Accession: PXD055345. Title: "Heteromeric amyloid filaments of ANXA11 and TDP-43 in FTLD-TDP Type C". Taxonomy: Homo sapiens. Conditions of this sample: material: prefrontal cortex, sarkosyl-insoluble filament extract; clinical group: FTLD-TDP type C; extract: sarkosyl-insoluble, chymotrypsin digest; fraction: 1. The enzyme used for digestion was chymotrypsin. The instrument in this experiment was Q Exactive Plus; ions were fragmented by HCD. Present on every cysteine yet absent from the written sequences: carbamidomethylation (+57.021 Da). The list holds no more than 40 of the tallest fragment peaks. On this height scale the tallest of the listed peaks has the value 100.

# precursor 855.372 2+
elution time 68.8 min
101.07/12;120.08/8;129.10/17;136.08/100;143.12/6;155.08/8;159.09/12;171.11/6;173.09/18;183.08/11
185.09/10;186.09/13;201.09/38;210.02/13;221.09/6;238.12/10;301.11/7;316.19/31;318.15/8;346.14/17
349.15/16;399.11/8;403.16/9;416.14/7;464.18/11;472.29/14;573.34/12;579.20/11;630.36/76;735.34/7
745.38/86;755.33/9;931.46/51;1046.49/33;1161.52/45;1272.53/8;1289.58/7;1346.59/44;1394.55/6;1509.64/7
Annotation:
316.19,y3 +PSL
472.29,y4 +R
573.34,y5 +T
630.36,y6 +G
745.38,y7 +N[Deamidated]
931.46,y8 +W
1046.49,y9 +D
1161.52,y10 +D
1289.58,y11 +Q
1346.59,y12 +G
1509.64,y13 +Y
755.33,y13²⁺
201.09,b2 +EA
1394.55,b12
183.08,b2-H2O
346.14,b3-H2O
403.16,b4-H2O
173.09,a2
185.09,int PS
186.09,int GQ
221.09,int YG
301.11,int GQD
349.15,int YGQ
416.14,int GQDD
464.18,int YGQD
101.07,imm. Q
136.08,imm. Y
159.09,imm. W
First choice: EAYGQDDWN[Deamidated]GTRPSL, probability 0.99
Elemental formula: C73H104N20O28
Calculated monoisotopic mass: 1708.7329 Da
Cleavages seen: 11 of 14
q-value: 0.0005
Protein's organism: Homo sapiens
Residues the ladder does not order: E1-A2, P13-L15